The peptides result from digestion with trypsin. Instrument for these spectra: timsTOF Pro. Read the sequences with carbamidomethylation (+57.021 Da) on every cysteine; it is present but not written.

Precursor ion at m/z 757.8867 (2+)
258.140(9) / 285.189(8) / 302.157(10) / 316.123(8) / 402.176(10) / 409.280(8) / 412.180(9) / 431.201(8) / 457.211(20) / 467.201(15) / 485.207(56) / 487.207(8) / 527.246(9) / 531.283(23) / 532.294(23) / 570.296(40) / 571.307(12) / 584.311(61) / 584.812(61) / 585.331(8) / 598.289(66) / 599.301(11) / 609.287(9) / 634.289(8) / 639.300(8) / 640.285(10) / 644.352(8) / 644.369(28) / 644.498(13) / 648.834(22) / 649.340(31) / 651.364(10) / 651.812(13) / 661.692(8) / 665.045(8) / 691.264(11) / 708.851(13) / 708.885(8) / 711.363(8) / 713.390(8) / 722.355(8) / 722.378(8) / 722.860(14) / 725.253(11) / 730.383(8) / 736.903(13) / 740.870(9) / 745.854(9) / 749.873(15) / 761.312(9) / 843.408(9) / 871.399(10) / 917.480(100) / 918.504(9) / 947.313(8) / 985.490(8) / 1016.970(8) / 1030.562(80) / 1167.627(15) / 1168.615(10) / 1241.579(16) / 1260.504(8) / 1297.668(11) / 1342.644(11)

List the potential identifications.
AFEHLCLLQEVR
Confidence: 99%

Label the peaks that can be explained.
mz,ion
457.211,a4
467.201,b4-H2O
485.207,b4
531.283,y4
570.296,a5
584.311,y9²⁺
584.812,y9²⁺ isotope
598.289,b5
644.369,y5
648.834,y10²⁺
649.340,y10²⁺ isotope
722.378,y11²⁺
843.408,a7
871.399,b7
917.480,y7
1030.562,y8
1167.627,y9
1241.579,b10

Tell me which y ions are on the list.
y4, y5, y7, y8, y9, y10 and y11.

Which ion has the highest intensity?
The peak at m/z 917.480 is assigned to y7, which represents the last 7 residues (CLLQEVR), charge 1+.